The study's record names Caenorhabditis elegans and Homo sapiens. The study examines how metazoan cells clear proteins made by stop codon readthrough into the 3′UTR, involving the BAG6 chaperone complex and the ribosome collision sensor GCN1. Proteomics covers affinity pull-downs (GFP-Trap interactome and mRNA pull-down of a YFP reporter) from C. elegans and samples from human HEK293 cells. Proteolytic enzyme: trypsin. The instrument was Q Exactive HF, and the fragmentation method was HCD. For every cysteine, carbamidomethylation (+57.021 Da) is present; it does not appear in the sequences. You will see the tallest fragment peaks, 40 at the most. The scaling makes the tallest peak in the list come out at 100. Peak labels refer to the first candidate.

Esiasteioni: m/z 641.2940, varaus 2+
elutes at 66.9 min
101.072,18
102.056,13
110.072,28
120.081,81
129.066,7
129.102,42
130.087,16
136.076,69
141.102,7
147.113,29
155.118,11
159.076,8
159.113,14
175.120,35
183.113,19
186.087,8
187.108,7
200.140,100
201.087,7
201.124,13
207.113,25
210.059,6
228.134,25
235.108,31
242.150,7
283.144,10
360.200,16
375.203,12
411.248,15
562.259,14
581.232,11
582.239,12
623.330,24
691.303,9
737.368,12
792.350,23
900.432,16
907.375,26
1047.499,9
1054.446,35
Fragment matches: y1 +R 175.120; y3 +AN 360.200; y5 +SN(deam) 562.259; y6 +E 691.303; y7 +T 792.350; y8 +D 907.375; y9 +F 1054.446; b2 +NL 228.134; b3 +F 375.203; a2 200.140; int. AN 186.087; immonium E 102.056; immonium F 120.081
Call: NLFDTESN(deam)ANR (confidence 0.85)
Modifications: deamidation on N8
Formula: C52H80N16O22
Calculated monoisotopic mass: 1280.5633 Da
Bonds covered: 7 of 10
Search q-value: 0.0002
Taxon: Caenorhabditis elegans